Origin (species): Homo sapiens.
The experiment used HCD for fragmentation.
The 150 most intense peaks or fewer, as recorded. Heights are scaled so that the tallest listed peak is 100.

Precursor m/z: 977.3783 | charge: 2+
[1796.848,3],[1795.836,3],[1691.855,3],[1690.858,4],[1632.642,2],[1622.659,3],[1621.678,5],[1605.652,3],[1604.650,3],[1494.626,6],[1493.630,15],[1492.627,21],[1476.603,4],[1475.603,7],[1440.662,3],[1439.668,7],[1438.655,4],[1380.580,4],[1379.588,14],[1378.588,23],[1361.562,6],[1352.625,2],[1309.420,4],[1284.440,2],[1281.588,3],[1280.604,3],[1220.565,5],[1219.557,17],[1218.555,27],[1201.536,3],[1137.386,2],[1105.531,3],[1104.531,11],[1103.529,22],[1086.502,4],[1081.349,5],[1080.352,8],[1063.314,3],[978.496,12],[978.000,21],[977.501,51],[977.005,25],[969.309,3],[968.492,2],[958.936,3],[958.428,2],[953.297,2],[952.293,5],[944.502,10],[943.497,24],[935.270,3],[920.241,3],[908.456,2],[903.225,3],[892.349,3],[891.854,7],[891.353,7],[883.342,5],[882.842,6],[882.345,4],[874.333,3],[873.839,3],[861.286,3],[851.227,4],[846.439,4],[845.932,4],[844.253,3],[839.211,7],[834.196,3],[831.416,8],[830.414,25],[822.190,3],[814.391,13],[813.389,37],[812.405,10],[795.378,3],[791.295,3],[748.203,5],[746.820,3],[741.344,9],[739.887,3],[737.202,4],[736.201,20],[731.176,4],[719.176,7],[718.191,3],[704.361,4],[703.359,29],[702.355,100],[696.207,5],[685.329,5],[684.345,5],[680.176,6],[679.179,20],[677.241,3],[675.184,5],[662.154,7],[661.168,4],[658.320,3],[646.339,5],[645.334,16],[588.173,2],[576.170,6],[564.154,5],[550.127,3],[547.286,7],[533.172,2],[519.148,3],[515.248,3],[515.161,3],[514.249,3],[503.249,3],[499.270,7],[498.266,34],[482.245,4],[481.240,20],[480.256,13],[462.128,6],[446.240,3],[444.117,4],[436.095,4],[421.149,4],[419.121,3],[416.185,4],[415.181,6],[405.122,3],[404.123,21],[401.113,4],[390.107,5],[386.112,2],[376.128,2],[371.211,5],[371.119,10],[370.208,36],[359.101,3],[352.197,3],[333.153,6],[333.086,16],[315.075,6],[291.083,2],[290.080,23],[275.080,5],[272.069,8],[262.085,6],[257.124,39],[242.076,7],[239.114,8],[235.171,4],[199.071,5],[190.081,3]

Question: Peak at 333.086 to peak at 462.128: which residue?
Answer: The two peaks differ by 129.042; this matches glutamate (E), residue mass 129.043.

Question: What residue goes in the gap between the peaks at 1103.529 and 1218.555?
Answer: Subtraction gives 115.026, which matches the residue mass of aspartate (D) (115.027).

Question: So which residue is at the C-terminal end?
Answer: That is histidine (H).

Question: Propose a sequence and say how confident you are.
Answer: [+43.0058]-EC[+57.0215]ENC[+57.0215]DC[+57.0215]LQGFQLTH (very strong)

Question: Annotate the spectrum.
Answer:
257.124,y2 +TH
370.208,y3 +L
498.266,y4 +Q
645.334,y5 +F
702.355,y6 +G
830.414,y7 +Q
943.497,y8 +L
1103.529,y9 +C[+57.0215]
1218.555,y10 +D
1378.588,y11 +C[+57.0215]
1492.627,y12 +N
746.820,y12++
1621.678,y13 +E
891.353,y14++ +C[+57.0215]
333.086,b2 +[+43.0058]-EC[+57.0215]
462.128,b3 +E
576.170,b4 +N
736.201,b5 +C[+57.0215]
851.227,b6 +D
1309.420,b10
239.114,y2-H2O
352.197,y3-H2O
480.256,y4-H2O
481.240,y4-NH3
684.345,y6-H2O
685.329,y6-NH3
812.405,y7-H2O
813.389,y7-NH3
1086.502,y9-NH3
1201.536,y10-NH3
1361.562,y11-NH3
1475.603,y12-NH3
1604.650,y13-NH3
882.345,y14-H2O++
882.842,y14-NH3++
315.075,b2-H2O
444.117,b3-H2O
718.191,b5-H2O
719.176,b5-NH3
834.196,b6-NH3
262.085,internal C[+57.0215]E-CO
272.069,internal C[+57.0215]E-H2O
275.080,internal NC[+57.0215]
290.080,internal C[+57.0215]E
333.153,internal QGF
386.112,internal C[+57.0215]EN-H2O
390.107,internal NC[+57.0215]D
404.123,internal C[+57.0215]EN
436.095,internal C[+57.0215]DC[+57.0215]
446.240,internal LQGF
519.148,internal ENC[+57.0215]D
564.154,internal C[+57.0215]ENC[+57.0215]
291.083,internal C[+57.0215]E 13C
371.211,y3 13C
405.122,internal C[+57.0215]EN 13C
482.245,y4-NH3 13C
499.270,y4 13C
646.339,y5 13C
703.359,y6 13C
704.361,y6 13C2
737.202,b5 13C
814.391,y7-NH3 13C
831.416,y7 13C
883.342,y14-NH3++ 13C
891.854,y14++ 13C
892.349,y14++ 13C2
944.502,y8 13C
1104.531,y9 13C
1105.531,y9 13C2
1219.557,y10 13C
1220.565,y10 13C2
1379.588,y11 13C
1380.580,y11 13C2
1476.603,y12-NH3 13C
1493.630,y12 13C
1494.626,y12 13C2
1605.652,y13-NH3 13C

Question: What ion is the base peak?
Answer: The annotation at m/z 702.355 is y6, which stands for the last 6 residues (GFQLTH), charge 1+.